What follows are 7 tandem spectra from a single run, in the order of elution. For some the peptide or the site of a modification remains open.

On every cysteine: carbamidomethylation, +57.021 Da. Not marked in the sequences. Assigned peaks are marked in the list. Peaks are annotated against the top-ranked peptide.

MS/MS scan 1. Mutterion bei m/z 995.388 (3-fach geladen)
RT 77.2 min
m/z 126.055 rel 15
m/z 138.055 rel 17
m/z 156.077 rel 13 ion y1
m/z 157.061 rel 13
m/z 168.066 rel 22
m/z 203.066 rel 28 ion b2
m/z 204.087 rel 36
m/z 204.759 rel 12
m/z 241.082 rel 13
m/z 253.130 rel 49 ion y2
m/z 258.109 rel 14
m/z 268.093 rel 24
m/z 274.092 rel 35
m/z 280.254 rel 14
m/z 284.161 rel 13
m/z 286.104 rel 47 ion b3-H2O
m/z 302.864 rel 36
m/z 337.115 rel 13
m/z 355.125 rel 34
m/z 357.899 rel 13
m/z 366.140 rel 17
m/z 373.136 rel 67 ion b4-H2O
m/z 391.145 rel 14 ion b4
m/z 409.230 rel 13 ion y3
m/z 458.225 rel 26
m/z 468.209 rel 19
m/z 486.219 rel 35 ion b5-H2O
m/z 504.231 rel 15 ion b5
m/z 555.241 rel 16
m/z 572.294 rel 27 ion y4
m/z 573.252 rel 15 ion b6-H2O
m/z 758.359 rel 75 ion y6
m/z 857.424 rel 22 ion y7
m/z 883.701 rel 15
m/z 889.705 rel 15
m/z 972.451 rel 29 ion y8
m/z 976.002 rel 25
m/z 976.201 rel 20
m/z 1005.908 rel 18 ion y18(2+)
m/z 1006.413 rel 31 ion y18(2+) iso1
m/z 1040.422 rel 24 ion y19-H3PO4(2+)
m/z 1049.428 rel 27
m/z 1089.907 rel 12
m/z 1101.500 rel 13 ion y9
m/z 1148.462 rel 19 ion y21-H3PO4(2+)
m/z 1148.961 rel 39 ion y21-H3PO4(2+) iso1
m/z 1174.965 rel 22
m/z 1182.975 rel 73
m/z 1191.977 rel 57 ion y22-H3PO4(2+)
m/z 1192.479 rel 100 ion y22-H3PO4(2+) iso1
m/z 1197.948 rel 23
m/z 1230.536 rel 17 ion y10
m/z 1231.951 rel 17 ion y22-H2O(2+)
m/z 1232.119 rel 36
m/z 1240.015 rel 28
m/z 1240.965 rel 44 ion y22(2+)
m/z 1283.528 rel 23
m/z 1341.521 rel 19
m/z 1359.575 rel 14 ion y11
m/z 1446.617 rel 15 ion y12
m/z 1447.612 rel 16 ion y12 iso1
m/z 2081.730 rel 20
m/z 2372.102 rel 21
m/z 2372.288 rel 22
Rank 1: DSTSLSSES[Phospho]SSSSSESEEEDVGEYRPH - 55%; DSTSLSS[Phospho]ESSSSSSESEEEDVGEYRPH - 15%; DSTSLSSESSSSSS[Phospho]ESEEEDVGEYRPH - 5%; DSTSLSSESSSSS[Phospho]SESEEEDVGEYRPH - 5%
Taxon: Homo sapiens

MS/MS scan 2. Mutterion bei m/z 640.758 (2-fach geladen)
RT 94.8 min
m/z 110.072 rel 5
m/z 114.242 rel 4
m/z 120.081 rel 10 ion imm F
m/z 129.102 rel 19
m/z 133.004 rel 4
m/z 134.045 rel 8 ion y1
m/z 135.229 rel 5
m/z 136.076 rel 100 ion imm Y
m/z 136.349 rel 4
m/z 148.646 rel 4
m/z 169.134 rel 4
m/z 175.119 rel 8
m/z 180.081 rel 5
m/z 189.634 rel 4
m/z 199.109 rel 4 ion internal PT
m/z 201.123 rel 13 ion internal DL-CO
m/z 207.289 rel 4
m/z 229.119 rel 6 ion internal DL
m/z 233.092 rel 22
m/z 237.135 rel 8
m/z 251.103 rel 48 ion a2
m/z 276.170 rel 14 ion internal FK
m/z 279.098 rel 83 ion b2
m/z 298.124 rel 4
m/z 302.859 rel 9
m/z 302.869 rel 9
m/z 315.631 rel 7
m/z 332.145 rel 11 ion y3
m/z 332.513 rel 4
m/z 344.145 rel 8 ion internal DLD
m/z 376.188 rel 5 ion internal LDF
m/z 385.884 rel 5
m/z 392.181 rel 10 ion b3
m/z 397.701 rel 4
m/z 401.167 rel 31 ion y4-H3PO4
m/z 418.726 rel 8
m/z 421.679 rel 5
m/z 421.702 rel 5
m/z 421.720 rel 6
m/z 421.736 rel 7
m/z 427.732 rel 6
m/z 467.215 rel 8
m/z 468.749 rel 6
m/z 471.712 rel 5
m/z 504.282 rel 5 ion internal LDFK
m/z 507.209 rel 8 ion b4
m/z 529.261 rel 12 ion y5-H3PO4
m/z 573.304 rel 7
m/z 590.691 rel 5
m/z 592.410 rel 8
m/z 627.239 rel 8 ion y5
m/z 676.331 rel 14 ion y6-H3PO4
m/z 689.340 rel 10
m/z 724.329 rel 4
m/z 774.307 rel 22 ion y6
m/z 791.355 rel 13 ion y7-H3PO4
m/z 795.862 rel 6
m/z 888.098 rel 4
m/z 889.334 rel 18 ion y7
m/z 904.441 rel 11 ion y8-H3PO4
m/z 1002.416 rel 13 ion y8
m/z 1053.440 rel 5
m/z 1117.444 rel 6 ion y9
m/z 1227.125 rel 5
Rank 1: YDLDFKS[Phospho]PTD - 98%
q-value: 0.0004; Taxon: Homo sapiens; Stretches of unproven order: K6-S7, P8-T9

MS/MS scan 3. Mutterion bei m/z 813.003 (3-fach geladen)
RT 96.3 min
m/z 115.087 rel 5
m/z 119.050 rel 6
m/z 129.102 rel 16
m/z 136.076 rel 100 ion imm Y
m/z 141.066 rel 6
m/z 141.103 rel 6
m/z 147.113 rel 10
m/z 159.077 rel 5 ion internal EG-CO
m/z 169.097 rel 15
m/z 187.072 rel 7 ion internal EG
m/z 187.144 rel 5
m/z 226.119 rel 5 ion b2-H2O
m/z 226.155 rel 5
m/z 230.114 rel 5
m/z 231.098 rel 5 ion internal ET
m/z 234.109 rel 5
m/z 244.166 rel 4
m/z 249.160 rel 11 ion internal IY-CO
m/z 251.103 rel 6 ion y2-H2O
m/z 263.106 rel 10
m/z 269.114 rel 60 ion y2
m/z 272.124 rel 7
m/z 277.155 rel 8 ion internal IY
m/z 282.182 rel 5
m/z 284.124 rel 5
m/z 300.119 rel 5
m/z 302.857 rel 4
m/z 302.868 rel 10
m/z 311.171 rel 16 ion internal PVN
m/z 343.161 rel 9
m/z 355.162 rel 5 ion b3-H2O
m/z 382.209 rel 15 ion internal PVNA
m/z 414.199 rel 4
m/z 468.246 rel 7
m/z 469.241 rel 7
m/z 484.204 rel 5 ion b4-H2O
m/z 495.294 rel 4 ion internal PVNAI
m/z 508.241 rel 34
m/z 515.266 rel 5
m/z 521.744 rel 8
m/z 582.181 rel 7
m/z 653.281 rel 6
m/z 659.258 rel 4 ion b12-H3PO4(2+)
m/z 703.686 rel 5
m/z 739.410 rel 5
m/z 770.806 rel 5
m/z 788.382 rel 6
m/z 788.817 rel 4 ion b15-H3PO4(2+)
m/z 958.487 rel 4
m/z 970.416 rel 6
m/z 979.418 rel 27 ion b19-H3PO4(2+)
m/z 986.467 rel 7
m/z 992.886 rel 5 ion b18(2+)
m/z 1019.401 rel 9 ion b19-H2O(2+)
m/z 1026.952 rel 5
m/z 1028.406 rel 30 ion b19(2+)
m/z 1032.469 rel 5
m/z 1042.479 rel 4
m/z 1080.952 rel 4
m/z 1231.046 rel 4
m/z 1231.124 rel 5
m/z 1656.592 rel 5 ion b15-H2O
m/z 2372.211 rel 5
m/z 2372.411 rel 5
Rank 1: DKEETEGNESS[Phospho]EATSPVNAIYS - 25%; DKEETEGNES[Phospho]SEATSPVNAIYS - 25%; DKEET[Phospho]EGNESSEATSPVNAIYS - 5%

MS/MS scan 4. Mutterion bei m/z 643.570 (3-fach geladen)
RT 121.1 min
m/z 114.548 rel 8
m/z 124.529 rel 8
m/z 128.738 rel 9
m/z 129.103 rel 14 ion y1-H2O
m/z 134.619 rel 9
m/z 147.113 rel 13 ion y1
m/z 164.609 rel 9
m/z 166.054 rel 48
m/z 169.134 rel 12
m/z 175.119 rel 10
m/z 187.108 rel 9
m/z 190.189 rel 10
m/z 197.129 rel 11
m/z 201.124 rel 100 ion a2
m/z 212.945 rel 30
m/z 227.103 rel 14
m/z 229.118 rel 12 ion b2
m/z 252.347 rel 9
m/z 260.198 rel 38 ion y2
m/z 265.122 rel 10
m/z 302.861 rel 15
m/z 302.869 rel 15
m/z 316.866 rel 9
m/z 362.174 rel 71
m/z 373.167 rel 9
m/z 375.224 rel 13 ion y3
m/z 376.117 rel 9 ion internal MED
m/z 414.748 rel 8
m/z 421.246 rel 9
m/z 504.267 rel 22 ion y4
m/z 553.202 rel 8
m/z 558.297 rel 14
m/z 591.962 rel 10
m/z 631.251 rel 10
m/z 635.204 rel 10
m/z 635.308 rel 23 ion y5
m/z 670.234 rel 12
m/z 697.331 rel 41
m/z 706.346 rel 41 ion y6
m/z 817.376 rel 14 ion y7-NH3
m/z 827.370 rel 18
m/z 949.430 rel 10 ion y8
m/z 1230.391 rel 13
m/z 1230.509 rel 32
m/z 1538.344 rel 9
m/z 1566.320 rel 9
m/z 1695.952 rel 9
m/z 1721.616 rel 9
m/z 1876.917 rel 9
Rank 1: DIGSES[Phospho]T[Phospho]EDQAMEDIK isolated at M+1 - 40%; DIGS[Phospho]ES[Phospho]TEDQAMEDIK isolated at M+1 - 40%; DIGS[Phospho]EST[Phospho]EDQAMEDIK isolated at M+1 - 15%
Taxon: Bos taurus

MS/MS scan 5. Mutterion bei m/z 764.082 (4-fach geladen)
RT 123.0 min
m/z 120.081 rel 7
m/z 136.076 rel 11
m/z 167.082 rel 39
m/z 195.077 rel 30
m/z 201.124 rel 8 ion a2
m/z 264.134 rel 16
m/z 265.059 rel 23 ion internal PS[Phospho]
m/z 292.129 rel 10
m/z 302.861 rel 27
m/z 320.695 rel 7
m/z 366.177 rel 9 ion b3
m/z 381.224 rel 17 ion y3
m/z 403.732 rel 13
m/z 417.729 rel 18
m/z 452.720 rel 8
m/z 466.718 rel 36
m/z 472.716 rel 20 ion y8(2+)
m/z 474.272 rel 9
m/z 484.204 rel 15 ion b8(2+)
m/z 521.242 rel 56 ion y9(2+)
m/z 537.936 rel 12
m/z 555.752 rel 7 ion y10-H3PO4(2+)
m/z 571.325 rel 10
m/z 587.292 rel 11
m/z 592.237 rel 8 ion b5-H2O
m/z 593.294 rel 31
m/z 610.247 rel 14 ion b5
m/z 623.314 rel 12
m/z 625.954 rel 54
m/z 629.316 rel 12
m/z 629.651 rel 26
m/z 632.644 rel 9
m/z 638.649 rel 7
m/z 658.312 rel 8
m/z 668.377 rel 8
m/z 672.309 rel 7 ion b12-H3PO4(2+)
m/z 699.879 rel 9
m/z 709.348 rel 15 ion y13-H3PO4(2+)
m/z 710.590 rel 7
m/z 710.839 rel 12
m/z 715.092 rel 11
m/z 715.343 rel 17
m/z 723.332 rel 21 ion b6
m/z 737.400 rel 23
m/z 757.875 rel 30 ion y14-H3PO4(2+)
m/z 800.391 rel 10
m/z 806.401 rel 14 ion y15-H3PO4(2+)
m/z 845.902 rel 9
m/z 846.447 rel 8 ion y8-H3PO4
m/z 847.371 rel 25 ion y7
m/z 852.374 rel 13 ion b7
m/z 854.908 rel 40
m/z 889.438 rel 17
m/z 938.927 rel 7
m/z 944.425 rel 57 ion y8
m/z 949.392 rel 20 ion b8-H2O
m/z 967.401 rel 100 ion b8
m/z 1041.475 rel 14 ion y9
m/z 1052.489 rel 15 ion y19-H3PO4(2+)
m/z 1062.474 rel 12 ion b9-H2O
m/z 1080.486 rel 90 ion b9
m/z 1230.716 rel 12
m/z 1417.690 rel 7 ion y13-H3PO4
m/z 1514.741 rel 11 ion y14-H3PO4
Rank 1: EVHDELEDLPS[Phospho]PPPPLS[Phospho]PPPTTS[Phospho]PHK - 80%; EVHDELEDLPS[Phospho]PPPPLS[Phospho]PPPTT[Phospho]SPHK - 10%; EVHDELEDLPS[Phospho]PPPPLS[Phospho]PPPT[Phospho]TSPHK - 5%
Taxon: Homo sapiens

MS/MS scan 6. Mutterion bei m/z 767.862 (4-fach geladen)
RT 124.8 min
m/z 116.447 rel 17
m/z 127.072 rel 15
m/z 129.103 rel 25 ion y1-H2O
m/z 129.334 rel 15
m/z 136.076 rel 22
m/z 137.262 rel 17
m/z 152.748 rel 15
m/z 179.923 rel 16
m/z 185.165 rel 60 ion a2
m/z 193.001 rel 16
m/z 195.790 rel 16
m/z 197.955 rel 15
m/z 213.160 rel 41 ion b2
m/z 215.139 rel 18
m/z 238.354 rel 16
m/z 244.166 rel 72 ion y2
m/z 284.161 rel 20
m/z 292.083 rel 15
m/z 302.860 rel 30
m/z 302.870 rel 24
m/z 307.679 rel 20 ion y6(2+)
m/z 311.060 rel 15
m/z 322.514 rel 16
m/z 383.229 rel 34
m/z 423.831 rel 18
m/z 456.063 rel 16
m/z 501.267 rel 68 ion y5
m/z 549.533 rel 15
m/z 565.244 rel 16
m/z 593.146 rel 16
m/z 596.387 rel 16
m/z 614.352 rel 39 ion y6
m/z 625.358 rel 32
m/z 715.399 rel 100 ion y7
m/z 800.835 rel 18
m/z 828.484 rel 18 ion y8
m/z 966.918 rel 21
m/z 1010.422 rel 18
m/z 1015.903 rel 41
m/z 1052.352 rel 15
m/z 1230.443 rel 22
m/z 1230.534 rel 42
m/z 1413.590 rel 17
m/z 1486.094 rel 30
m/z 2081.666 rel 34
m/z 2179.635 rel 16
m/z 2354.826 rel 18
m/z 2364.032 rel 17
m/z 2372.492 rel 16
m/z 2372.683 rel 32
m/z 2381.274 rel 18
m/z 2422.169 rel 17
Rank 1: VIPS[Phospho]VVIEPASN[Deamidated]HEEEGENEITIGAEPK - 30%; VIPS[Phospho]VVIEPASNHEEEGEN[Deamidated]EITIGAEPK - 25%

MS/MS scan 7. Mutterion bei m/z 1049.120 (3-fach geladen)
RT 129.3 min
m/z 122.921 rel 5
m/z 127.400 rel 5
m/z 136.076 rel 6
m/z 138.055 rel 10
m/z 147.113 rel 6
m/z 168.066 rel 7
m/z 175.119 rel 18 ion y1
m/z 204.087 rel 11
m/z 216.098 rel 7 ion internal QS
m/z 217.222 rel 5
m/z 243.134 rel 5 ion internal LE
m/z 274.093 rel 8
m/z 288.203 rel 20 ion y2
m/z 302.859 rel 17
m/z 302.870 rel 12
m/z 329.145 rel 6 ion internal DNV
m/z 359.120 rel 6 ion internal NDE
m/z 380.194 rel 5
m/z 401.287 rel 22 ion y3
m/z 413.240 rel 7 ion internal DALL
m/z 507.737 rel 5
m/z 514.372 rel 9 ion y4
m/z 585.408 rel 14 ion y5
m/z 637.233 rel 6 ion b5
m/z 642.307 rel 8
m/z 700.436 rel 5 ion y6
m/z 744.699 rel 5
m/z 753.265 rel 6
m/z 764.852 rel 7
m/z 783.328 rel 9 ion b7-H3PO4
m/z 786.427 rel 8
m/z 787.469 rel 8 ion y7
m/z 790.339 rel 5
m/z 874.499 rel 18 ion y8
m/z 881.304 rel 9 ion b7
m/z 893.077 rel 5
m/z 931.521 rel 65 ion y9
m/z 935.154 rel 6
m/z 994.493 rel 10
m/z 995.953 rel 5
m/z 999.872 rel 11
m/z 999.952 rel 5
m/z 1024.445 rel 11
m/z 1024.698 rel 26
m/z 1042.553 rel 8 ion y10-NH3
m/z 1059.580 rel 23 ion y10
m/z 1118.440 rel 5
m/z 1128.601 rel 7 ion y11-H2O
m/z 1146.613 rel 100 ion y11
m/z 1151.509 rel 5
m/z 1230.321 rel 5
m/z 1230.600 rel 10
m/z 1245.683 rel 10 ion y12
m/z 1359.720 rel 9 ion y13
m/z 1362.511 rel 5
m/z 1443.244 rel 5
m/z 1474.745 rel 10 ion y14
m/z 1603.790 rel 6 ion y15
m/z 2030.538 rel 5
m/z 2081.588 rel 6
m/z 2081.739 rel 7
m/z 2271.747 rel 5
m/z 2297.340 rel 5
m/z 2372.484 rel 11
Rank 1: QNS[Phospho]LNDEGCQSDLEDNVSQGSSDALLLR isolated at M+1 - 98%
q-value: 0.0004; Taxon: Homo sapiens; Stretches of unproven order: Q1-N5, D6-E7, G8-L13

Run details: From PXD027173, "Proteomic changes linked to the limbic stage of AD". Sample source (organism): Homo sapiens. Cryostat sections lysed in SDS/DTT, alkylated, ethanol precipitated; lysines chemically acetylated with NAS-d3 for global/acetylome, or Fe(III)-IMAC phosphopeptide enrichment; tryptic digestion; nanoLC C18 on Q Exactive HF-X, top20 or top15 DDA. Conditions of this sample: material: brain tissue, entorhinal cortex; clinical group: Alzheimer's disease (Braak stage III-IV); extract: Fe(III)-IMAC phosphopeptide enrichment. The proteins were cleaved with trypsin. Ion dissociation was performed by HCD.